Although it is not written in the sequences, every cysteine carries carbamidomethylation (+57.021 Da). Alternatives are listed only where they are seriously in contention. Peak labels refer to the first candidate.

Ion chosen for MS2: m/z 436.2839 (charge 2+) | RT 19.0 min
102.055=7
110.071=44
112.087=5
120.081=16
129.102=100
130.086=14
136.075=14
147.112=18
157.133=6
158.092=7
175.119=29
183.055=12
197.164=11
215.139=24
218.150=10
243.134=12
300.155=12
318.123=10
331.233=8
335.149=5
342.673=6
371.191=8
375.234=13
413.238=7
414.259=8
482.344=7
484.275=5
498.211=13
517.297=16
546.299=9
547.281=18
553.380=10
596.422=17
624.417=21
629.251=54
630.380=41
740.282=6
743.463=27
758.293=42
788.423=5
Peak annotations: 102.055: immonium E; 129.102: y1-H2O; 130.086: y1-NH3; 147.112: y1; 331.233: y3; 630.380: y6; 743.463: y7
Likeliest peptide: KIGIEALK
Estimated confidence: 85%
Runners-up: KLLELQK (10%)
More than one peptide fits the precursor and some of the fragments.
Modifications: none; Elemental formula: C40H74N10O11; Mass error: -0.7 ppm; Share of listed intensity explained: 31%; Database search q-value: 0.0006; Protein: Isoform 6 of tRNA dimethylallyltransferase (TRIT1, Q9H3H1-6); Residues: 4-11; Species: Homo sapiens; Measured neutral mass: 870.553 Da; Order not shown by the fragments: G3-E5, A6-L7

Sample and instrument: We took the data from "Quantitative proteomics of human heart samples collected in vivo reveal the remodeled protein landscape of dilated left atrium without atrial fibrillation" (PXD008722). Taxon: Homo sapiens. Conditions of this sample: material: right atrium biopsy; clinical group: mitral valve regurgitation; fraction: 12. Proteins were subjected to digestion with trypsin. Instrument used: Q Exactive. Fragmentation used: HCD.